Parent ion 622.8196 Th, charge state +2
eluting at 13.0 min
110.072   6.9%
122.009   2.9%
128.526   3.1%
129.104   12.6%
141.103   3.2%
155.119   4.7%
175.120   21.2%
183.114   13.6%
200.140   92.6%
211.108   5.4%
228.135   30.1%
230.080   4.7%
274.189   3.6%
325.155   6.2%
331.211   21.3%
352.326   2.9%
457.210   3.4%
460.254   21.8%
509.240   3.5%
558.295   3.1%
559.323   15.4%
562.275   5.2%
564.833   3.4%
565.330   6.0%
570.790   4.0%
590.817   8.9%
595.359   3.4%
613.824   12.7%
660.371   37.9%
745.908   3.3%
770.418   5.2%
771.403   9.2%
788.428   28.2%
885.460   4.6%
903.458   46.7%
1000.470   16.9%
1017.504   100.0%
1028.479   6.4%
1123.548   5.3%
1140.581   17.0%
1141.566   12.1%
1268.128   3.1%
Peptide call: NLNDQTVEGVR - 0.99
Precursor error: +7.2 ppm
Matched intensity: 76%
Protein: Carbamoyl phosphate synthase small chain (carA, A0A8S0W703)
Measured neutral mass: 1243.625 Da
Order not shown by the fragments: N1-L2
Identified fragments:
- 1017.50: y9
- 200.14: a2
- 903.46: y8
- 660.37: y6
- 228.14: b2
- 788.43: y7
- 460.25: y4
- 331.21: y3
- 175.12: y1
- 1000.47: y9-NH3
- 559.32: y5
- 771.40: y7-NH3
- 325.16: b3-NH3
- 211.11: b2-NH3
- 770.42: y7-H2O
- 230.08: internal ND
- 274.19: y2
- 457.21: b4

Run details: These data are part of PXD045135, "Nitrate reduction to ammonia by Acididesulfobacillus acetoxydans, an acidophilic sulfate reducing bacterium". The specimen is from Acididesulfobacillus acetoxydans. The enzyme used for digestion was trypsin. Fragmentation: HCD; instrument: Orbitrap Exploris 480.